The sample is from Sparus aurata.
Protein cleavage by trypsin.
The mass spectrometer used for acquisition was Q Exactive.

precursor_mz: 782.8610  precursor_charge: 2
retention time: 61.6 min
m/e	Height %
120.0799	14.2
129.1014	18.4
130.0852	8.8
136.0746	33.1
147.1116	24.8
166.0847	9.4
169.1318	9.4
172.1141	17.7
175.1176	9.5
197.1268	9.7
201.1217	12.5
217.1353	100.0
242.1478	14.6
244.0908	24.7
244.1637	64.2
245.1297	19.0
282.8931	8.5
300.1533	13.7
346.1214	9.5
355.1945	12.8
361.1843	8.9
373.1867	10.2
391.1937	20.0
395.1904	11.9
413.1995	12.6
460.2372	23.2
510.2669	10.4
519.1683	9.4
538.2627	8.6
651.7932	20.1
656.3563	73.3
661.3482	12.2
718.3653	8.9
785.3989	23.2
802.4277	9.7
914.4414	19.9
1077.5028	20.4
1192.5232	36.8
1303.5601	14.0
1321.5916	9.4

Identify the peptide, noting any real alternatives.
1. MLQDYEEPVSEPK (99%)

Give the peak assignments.
129.10: y1-H2O
130.09: y1-NH3
136.07: Imm-Y
147.11: y1
169.13: internal PV-CO
197.13: internal PV
217.14: a2
242.15: internal LQ
244.09: internal QD
244.16: y2
245.13: b2
355.19: y3-H2O
373.19: b3
413.20: internal EPVS
460.24: y4
651.79: y11-H2O²⁺
656.36: y6
785.40: y7
914.44: y8
1077.50: y9

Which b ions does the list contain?
b2 and b3.